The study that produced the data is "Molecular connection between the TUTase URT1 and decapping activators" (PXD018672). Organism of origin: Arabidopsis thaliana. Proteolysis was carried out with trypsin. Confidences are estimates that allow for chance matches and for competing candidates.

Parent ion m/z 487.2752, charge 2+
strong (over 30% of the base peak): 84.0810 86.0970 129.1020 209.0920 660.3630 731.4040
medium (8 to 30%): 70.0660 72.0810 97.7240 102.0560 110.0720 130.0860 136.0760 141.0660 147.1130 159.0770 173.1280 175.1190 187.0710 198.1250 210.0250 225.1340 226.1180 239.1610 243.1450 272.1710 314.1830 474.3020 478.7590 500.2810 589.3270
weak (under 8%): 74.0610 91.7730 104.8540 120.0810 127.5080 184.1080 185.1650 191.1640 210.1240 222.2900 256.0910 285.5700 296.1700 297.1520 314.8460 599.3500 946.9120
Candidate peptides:
  NKAADLVSR	0.99
Intensity explained: 43%
Bonds covered: 5 of 8
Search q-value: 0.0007
Protein match: Small ribosomal subunit protein uS2c (rps2, P56797)
Position in protein: 78-86
Taxon: Arabidopsis thaliana
Measured neutral mass: 972.536 Da
Order not fixed by the main ion series: N1-K2, L6-S8
Peaks accounted for: 72.0810 [V immonium]; 84.0810 [K-NH3 immonium]; 86.0970 [L/I immonium]; 175.1190 [y1]; 184.1080 [b4-H2O++]; 225.1340 [b2-H2O]; 226.1180 [b2-NH3]; 243.1450 [b2]; 296.1700 [b3-H2O]; 297.1520 [b3-NH3]; 314.1830 [b3]; 474.3020 [y4]; 478.7590 [precursor-NH3++]; 589.3270 [y5]; 660.3630 [y6]; 731.4040 [y7]